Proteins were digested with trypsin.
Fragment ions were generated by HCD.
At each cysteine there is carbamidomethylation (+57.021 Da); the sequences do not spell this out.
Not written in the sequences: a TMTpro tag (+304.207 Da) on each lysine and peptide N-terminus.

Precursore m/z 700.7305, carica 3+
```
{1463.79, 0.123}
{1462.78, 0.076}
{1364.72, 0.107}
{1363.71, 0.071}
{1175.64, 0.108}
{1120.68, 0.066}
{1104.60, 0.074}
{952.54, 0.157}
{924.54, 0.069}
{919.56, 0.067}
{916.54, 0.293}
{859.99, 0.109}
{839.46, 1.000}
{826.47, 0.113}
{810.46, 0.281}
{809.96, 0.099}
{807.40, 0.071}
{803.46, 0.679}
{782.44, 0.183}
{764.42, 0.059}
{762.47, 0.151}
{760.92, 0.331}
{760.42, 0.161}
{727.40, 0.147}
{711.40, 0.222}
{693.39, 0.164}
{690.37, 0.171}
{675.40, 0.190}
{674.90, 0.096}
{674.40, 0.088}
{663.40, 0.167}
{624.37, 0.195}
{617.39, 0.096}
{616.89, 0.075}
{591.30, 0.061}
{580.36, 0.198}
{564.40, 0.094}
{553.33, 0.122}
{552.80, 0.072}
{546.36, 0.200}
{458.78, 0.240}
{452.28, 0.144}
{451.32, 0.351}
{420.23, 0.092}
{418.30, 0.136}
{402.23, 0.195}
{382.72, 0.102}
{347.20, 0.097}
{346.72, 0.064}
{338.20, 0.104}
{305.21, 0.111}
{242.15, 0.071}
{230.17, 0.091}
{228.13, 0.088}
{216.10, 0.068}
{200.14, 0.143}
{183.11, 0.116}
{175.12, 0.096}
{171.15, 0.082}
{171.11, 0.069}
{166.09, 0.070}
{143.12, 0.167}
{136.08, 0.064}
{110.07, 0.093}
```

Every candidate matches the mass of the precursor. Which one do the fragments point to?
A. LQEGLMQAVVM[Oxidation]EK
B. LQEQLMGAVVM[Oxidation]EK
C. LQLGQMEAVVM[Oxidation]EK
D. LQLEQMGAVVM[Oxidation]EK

Best fit: B

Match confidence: almost certain, 99%
Fragment matches:
451.32 → y_1
580.36 → y_2
727.40 → y_3
826.47 → y_4
418.30 → b_1
546.36 → b_2
675.40 → b_3
803.46 → b_4
916.54 → b_5
1104.60 → b_7
1175.64 → b_8
663.40 → y_3-CH4SO
762.47 → y_4-CH4SO
228.13 → internal GAV
305.21 → tag ion